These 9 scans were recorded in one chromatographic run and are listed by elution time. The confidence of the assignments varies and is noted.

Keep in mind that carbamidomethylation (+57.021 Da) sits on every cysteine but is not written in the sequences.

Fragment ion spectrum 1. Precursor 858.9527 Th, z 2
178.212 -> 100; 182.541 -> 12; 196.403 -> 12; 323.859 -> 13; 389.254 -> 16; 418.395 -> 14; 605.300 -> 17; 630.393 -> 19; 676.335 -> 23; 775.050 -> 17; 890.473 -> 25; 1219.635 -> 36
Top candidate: AAQNISK[GG]TIATSQNR
Match confidence: 90%
Taxon: Homo sapiens
Measured neutral mass: 1715.891 Da
Matched peaks: y5 = 605.300 | y6 = 676.335 | y8 = 890.473 | y10 = 1219.635

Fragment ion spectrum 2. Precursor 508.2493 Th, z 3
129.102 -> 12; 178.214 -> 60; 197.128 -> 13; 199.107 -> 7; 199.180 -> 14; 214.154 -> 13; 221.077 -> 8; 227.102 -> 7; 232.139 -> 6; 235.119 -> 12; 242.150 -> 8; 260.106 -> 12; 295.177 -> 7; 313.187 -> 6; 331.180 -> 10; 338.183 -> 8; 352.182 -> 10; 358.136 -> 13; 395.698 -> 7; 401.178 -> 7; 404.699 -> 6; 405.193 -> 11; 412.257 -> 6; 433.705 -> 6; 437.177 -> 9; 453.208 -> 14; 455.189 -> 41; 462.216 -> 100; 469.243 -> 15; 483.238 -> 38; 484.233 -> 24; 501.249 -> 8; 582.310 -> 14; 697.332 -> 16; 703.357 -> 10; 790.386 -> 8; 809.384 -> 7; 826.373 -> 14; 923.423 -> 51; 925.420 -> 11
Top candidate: QLAMGVPEK[GG]PHSD
Match confidence: 99%
Taxon: Homo sapiens
Measured neutral mass: 1521.726 Da
Matched peaks: int VP = 197.128 | int PE-CO = 199.107 | a2 = 214.154 | y2 = 221.077 | int PE = 227.102 | int PH = 235.119 | b2 = 242.150 | int AMG = 260.106 | b3-H2O = 295.177 | b3 = 313.187 | y3 = 358.136 | y4-H2O = 437.177 | y7-H2O 2+ = 453.208 | y4 = 455.189 | y7 2+ = 462.216 | int PEK[GG] = 469.243 | b5-H2O = 483.238 | b5 = 501.249 | b6-H2O = 582.310 | y5 = 697.332 | int PEK[GG]PH = 703.357 | int PEK[GG]PHS = 790.386 | b8-NH3 = 809.384 | y6 = 826.373 | y7 = 923.423

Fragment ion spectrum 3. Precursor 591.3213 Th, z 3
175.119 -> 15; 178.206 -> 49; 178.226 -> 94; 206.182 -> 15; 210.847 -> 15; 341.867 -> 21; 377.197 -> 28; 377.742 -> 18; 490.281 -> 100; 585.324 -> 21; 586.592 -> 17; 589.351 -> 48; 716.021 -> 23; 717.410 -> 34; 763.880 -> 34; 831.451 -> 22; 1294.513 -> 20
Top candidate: QKLEK[GG]AENQVLAMR
Match confidence: 50%
Next best: QK[GG]LEKAENQVLAMR, 40%
Too few site-determining ions to place the modification firmly.
Taxon: Homo sapiens
Measured neutral mass: 1770.942 Da
Matched peaks (top candidate): y1 = 175.119 | y3 = 377.197 | y4 = 490.281 | p-H2O 3+ = 585.324 | y5 = 589.351 | y6 = 717.410 | y7 = 831.451

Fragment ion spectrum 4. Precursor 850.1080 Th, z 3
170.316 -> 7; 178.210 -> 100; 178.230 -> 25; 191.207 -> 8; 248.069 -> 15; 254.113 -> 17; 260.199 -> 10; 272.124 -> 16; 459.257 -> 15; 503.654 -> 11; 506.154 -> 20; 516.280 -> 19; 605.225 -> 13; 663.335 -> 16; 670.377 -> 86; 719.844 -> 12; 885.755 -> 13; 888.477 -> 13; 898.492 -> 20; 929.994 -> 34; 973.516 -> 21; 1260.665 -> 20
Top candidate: [Acetyl]-ASASGAMAK[GG]HEQILVLDPPTDLK
Match confidence: 60%
Next best: other, 40%
Measured neutral mass: 2547.302 Da
Matched peaks: b3-H2O = 254.113 | y2 = 260.199 | b3 = 272.124 | y6 = 670.377 | b13 2+ = 719.844 | y8 = 898.492

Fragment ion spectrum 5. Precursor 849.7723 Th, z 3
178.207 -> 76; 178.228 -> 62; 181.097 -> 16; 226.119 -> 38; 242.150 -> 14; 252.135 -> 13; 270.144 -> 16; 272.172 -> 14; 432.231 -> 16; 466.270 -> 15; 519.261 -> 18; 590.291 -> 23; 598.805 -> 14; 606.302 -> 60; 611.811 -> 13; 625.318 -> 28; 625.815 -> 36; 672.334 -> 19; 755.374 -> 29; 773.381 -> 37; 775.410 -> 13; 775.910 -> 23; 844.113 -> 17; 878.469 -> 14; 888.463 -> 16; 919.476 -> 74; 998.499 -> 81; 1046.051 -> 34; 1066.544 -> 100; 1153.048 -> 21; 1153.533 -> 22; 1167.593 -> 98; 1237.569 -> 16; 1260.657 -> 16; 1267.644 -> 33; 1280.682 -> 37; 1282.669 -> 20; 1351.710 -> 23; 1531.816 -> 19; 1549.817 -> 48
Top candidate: FPSSGPVTPQPTALTFAK[GG]SSWAR
Match confidence: 98%
Taxon: Homo sapiens
Measured neutral mass: 2546.295 Da
Matched peaks: int PQ = 226.119 | int PTA-H2O = 252.135 | int PTA = 270.144 | y3 = 432.231 | y4 = 519.261 | y5 = 606.302 | b7 = 672.334 | b8-H2O = 755.374 | b8 = 773.381 | y13 2+ = 775.410 | y13 2+ M+1 = 775.910 | y7 = 919.476 | b10 = 998.499 | y8 = 1066.544 | y9 = 1167.593 | b13 = 1267.644 | y10 = 1280.682 | y11 = 1351.710 | y13-H2O = 1531.816 | y13 = 1549.817

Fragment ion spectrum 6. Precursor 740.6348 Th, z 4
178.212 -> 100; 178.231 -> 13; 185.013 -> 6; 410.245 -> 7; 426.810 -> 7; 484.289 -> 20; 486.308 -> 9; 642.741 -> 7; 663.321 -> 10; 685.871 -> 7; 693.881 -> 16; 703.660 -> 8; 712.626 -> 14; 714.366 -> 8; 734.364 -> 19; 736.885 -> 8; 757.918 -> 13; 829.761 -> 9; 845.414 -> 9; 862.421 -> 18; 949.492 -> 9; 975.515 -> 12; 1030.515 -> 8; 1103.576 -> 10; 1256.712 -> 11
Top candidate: [Gln->pyro-Glu]-QVYVDK[GG]VEKMQQALVQLQAACEKR
Match confidence: 45%
Next best: [Gln->pyro-Glu]-QVYVDKVEK[GG]MQQALVQLQAACEKR, 45%
Too few site-determining ions to place the modification firmly.
Taxon: Homo sapiens
Measured neutral mass: 2958.510 Da
Matched peaks (top candidate): y5 = 663.321 | y12 2+ = 693.881 | b11-H2O 2+ = 714.366 | y6 = 734.364 | y13 2+ = 757.918 | y20 3+ = 829.761 | y7 = 862.421 | y8 = 975.515 | y9 = 1103.576

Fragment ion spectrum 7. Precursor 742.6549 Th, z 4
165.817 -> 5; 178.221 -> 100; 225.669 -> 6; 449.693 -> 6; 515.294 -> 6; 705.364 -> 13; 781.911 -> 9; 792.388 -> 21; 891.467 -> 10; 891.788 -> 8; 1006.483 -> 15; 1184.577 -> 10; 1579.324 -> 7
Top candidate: IK[GG]VPTQIIWGKQDQVLDVSGADMLAK
Match confidence: 35%
Next best: IKVPTQIIWGK[GG]QDQVLDVSGADMLAK, 25%; other, 40%
Too few site-determining ions to place the modification firmly.
Measured neutral mass: 2966.590 Da
Matched peaks (top candidate): y7 = 705.364 | y8 = 792.388 | y9 = 891.467 | y10 = 1006.483

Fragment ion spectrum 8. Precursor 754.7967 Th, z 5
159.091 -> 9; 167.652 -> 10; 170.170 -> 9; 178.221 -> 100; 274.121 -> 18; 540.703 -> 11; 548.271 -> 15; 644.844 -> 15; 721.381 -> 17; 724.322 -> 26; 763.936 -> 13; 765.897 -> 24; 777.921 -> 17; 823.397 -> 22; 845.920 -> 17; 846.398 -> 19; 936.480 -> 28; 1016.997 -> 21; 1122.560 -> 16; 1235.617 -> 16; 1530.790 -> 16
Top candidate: QVASHVGLHSASIPGILALDLCPSDTNK[GG]ILTGGADK
Match confidence: 60%
Next best: other, 40%
Measured neutral mass: 3768.947 Da
Matched peaks: y6 = 548.271 | b15 2+ = 721.381 | y14 2+ = 765.897 | b16 2+ = 777.921 | y15 2+ = 845.920 | y14 = 1530.790
Likely also present: AAMIWIVGEYAER (2+), giving b3 = 274.121 | y7 = 823.397 | y8 = 936.480 | y9 = 1122.560

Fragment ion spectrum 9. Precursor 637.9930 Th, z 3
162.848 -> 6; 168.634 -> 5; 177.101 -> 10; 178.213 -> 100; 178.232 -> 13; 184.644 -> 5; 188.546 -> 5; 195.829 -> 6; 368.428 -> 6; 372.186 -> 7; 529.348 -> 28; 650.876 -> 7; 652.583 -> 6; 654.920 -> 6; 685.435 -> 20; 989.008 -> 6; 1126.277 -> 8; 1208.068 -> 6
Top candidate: GFDEYMK[GG]ELGVGIALR
Match confidence: 60%
Next best: other, 40%
Measured neutral mass: 1910.957 Da
Matched peaks: a2 = 177.101 | y5 = 529.348 | y11 2+ = 650.876 | y7 = 685.435

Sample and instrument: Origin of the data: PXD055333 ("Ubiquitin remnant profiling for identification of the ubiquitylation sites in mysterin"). Organism(s): Homo sapiens. Experimental condition: strain: HEK293T; material: cells; genotype: mysterin wild type overexpression; extract: K-ε-GG ubiquitin remnant peptide enrichment. Enzyme: trypsin. Which instrument and fragmentation? Orbitrap Fusion Lumos and HCD.